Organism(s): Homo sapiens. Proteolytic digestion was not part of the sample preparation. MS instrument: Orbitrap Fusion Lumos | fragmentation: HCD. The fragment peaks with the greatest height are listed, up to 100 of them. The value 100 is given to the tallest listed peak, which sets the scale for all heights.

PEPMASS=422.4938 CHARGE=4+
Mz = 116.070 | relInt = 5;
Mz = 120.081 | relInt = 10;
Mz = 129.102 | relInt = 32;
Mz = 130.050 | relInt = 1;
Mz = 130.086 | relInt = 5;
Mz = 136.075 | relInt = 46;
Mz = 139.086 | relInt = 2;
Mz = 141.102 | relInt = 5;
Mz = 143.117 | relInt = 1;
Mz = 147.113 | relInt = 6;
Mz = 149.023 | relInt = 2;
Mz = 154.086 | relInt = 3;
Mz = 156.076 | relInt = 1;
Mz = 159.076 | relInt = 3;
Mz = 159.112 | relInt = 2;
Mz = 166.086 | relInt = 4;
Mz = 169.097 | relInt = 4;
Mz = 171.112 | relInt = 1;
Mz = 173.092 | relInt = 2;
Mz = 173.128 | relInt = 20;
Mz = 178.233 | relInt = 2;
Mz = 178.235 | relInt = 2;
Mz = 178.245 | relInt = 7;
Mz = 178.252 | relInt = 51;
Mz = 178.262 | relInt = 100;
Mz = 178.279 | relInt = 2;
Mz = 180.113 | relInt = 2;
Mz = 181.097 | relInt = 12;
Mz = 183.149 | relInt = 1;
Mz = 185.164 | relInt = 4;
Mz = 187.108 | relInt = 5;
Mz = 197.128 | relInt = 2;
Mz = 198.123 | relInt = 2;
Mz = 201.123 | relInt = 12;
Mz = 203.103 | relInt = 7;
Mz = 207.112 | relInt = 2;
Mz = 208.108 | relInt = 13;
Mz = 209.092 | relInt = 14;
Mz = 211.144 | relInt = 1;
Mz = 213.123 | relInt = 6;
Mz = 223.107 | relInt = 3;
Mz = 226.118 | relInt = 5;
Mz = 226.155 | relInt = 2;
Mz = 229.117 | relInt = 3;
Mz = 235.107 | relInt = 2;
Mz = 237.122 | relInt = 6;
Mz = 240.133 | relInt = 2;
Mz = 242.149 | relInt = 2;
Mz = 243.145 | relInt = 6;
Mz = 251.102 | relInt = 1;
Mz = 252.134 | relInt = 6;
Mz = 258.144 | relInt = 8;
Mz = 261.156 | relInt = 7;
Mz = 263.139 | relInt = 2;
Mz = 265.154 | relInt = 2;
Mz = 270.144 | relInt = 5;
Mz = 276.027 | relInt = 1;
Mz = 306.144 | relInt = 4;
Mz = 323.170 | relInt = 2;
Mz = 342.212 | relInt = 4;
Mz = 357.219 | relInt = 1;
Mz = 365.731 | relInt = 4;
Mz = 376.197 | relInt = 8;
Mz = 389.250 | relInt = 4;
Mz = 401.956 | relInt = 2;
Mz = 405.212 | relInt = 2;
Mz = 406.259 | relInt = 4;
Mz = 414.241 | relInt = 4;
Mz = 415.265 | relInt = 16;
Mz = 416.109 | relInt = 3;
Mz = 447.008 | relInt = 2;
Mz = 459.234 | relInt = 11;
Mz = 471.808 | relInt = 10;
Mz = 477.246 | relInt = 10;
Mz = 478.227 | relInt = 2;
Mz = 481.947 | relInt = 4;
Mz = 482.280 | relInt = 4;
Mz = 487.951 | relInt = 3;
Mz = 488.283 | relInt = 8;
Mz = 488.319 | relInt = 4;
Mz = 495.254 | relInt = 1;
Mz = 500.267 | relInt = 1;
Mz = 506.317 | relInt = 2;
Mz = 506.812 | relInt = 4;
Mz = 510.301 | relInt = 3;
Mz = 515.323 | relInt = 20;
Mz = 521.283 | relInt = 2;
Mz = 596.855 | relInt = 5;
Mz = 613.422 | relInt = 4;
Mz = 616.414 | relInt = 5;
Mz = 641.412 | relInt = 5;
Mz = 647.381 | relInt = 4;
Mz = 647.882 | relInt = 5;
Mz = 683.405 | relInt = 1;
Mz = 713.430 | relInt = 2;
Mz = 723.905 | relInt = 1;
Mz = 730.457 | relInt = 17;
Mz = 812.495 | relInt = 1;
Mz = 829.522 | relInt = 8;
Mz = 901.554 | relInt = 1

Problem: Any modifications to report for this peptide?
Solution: None to report.

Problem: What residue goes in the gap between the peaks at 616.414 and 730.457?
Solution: Gap of 114.043 observed, consistent with residue mass 114.043 for asparagine (N).

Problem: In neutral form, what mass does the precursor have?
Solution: 1685.946 Da [(m/z − 1.00728) × 4].

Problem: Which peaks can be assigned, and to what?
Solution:
129.102: y1-H2O
130.086: y1-NH3
136.075: immonium Y
147.113: y1
198.123: a2
208.108: b2-H2O
209.092: b2-NH3
226.118: b2
243.145: y2-H2O
252.134: internal-PAT-H2O
261.156: y2
270.144: internal-PAT
306.144: b3-NH3
323.170: b3
342.212: internal-VNK
357.219: y6-NH3^2+
365.731: y6^2+
376.197: b4-H2O
389.250: y3
415.265: y7^2+
471.808: y8^2+
477.246: b5-H2O
478.227: b5-NH3
487.951: y13^3+
488.319: y4
495.254: b5
506.317: y9-H2O^2+
506.812: y9-NH3^2+
515.323: y9^2+
596.855: y10^2+
616.414: y5
647.381: y11^2+
647.882: y11^2+ iso1
713.430: y6-NH3
730.457: y6
812.495: y7-NH3
829.522: y7

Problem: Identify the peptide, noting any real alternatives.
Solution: QPPATYSLVNKVKNK (prob. 99%)

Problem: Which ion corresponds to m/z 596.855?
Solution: That peak, m/z 596.855, is y10^2+: the last 10 residues (YSLVNKVKNK), charge 2+.

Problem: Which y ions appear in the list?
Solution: y1, y2, y3, y4, y5, y6, y7, y8, y9, y10, y11 and y13.